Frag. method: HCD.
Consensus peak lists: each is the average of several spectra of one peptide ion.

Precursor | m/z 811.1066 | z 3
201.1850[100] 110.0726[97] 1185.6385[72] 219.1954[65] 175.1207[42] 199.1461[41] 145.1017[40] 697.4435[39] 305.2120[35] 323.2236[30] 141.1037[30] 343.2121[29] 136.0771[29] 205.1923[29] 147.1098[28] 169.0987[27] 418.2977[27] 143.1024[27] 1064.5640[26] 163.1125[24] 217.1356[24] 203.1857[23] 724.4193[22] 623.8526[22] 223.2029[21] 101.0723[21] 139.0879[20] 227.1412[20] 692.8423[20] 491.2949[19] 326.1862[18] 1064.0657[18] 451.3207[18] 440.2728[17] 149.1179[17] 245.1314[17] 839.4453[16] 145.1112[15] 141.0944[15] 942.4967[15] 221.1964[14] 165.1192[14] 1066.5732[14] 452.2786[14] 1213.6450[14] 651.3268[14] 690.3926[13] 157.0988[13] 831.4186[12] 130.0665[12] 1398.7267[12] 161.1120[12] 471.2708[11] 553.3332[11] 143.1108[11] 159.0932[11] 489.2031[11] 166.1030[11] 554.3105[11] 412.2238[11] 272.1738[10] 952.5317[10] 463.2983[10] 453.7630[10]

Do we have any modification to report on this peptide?
Yes, modified as follows: an iTRAQ 8-plex tag on the N-terminus, carbamidomethylation on C2 and an iTRAQ 8-plex tag on K4.

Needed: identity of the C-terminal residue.
Arginine [R].

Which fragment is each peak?
y1 +R 175.1207; y3 +PA 343.2121; y4 +Q 471.2708; y6 +LI 697.4435; y10 1185.6385; b1 +(itraq8)-W 491.2949; b2 +C(cam) 651.3268; b4(2+) +YK(itraq8) 623.8526; y3-17 326.1862; a1 463.2983; int(PFED) 489.2031; imm(Q) 101.0723; imm(Y) 136.0771; imm(W) 159.0932; whole tag 305.2120

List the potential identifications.
* (itraq8)-WC(cam)YK(itraq8)PFEDLIQPAR: 99%

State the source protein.
Dipeptide-binding protein (dppA, P23847), residues 462 to 475.